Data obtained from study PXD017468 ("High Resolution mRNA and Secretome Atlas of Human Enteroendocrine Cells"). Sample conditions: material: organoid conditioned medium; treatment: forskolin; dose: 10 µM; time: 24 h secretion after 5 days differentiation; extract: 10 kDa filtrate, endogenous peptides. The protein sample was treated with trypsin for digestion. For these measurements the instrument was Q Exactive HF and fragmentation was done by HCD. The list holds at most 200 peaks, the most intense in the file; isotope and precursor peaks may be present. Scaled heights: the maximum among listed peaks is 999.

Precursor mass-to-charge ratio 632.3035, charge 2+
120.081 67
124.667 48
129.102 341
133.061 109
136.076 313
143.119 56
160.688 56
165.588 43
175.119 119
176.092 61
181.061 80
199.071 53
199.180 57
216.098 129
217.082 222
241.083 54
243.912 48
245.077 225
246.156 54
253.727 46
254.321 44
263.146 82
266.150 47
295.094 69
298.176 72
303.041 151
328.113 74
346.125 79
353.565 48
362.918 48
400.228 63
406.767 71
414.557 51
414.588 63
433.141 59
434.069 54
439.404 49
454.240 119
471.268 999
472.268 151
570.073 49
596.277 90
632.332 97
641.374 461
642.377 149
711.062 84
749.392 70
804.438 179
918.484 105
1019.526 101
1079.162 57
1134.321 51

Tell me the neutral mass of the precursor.
In daltons, 1262.592, from (m/z − 1.00728) × 2.

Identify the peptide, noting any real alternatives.
DETNYGIPQRA (near certain)

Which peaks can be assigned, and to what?
y2 (246.156) | y4 (471.268) | y6 (641.374) | y7 (804.438) | y8 (918.484) | y9 (1019.526) | b2 (245.077) | b3 (346.125) | y4-NH3 (454.240) | b3-H2O (328.113) | a2 (217.082) | int TN (216.098) | Y immonium (136.076) | y4 iso1 (472.268) | y6 iso1 (642.377)

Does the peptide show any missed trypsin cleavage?
Yes; the enzyme missed 1, after R10.

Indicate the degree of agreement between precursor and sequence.
Error +2.6 ppm vs. calculated m/z 632.3018.

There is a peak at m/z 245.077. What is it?
The annotation at m/z 245.077 is b2, which stands for the first 2 residues (DE), charge 1+.

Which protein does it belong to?
Small ribosomal subunit protein RACK1 (RACK1, P63244), residues 48 to 58.